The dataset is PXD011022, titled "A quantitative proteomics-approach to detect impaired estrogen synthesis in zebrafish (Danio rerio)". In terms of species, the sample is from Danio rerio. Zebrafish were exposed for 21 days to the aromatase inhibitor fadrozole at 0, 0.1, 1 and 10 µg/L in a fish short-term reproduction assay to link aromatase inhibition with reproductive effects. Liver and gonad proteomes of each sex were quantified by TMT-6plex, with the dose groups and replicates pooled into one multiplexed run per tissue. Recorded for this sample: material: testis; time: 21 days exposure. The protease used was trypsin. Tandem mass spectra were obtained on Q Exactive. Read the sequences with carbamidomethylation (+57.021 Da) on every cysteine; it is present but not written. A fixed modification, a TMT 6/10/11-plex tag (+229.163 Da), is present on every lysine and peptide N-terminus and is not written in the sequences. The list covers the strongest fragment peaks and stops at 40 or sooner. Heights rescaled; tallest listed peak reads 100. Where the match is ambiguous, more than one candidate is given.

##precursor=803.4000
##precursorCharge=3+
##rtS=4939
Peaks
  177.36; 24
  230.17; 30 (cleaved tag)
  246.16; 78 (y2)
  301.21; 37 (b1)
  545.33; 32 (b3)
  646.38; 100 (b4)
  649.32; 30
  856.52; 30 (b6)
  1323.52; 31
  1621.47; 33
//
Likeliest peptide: APFTPIVGEPCCALFTGDAR
Chance of being right: 90%
Not ruled out: none
Modified residues: only the fixed ones | Chemical formula: C104[13C]4H167N26[15N]O31S2 | Calculated monoisotopic mass: 2407.1867 Da | Matched intensity: 72% | Bonds covered: 5 of 19 | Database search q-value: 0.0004 | Source protein: Tudor domain-containing protein 1 (tdrd1, Q58EK5) | Species: Danio rerio | Measured neutral mass: 2407.178 Da | Residues the ladder does not order: P2-F3, P5-I6, V7-D18, A19-R20